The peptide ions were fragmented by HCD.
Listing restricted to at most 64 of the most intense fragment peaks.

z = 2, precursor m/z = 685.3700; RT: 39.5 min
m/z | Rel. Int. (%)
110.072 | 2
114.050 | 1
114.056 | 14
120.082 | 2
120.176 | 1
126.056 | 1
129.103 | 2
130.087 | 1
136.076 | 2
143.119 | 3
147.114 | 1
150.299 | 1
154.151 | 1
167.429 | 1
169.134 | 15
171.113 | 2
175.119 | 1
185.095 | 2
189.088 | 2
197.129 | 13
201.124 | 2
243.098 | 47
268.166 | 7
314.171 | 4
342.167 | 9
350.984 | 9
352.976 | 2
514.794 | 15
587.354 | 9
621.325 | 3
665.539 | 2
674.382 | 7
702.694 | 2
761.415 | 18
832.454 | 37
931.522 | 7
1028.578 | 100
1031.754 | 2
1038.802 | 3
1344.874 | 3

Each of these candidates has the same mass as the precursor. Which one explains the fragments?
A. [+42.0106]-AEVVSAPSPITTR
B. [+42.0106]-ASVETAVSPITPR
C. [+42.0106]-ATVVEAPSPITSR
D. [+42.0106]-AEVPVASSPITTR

Which one? D, [+42.0106]-AEVPVASSPITTR.

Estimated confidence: probable, 90%
Explained peaks: 1028.578 y10, 243.098 b2, 832.454 y8, 761.415 y7, 169.134 VP-CO internal, 514.794 y10²⁺, 114.056 b1, 197.129 VP internal, 587.354 y5, 342.167 b3, 268.166 PVA internal, 931.522 y9, 674.382 y6, 314.171 a3, 143.119 VA-CO internal, 185.095 SP internal, 171.113 VA internal, 175.119 y1